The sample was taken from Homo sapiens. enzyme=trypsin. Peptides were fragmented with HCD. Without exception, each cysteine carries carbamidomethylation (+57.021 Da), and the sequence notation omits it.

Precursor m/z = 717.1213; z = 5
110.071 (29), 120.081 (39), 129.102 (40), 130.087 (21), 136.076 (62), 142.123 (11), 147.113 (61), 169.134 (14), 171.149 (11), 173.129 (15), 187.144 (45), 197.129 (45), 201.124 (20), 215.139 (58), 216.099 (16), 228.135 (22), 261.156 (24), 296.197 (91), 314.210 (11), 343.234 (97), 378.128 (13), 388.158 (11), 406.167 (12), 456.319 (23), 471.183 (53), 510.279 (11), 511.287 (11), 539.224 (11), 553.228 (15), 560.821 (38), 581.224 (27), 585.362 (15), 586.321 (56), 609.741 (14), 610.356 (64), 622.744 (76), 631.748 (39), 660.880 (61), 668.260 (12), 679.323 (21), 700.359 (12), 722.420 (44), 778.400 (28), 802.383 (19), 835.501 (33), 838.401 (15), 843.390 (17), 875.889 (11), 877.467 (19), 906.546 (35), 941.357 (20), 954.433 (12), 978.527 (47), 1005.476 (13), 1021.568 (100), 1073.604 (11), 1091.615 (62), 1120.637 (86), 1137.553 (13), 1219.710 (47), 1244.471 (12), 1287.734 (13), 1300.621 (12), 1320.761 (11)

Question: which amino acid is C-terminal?
It is lysine (K).

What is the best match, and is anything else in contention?
HMHFDGTDYGTLLSQQM(+15.99)GM(+15.99)VYALDHDPVENK
Confidence: 0.99

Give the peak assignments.
| m/z | ion |
|---|---|
| 147.11 | y1+ +K |
| 261.16 | y2+ +N |
| 586.32 | y5+ +PVE |
| 838.40 | y7+ +HD |
| 1137.55 | y10+ +ALD |
| 1300.62 | y11+ +Y |
| 700.36 | y12++ +V |
| 802.38 | y14++ +GM(+15.99) |
| 875.89 | y15++ +M(+15.99) |
| 406.17 | b3+ +HMH |
| 553.23 | b4+ +F |
| 668.26 | b5+ +D |
| 941.36 | b8+ +GTD |
| 471.18 | b8++ |
| 581.22 | b10++ +YG |
| 631.75 | b11++ +T |
| 129.10 | y1-H2O+ |
| 130.09 | y1-NH3+ |
| 388.16 | b3-H2O+ |
| 1244.47 | b11-H2O+ |
| 622.74 | b11-H2O++ |
| 296.20 | int LLS-H2O |
| 314.21 | int LLS |
| 110.07 | Imm-H |
| 120.08 | Imm-F |
| 136.08 | Imm-Y |

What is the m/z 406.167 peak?
Peak at m/z 406.167, assigned b3+: the first 3 residues (HMH), charge 1+.

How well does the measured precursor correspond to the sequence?
Expected m/z 717.1212; deviation +0.1 ppm.

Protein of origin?
Pro-epidermal growth factor (EGF, P01133), residues 495 to 525.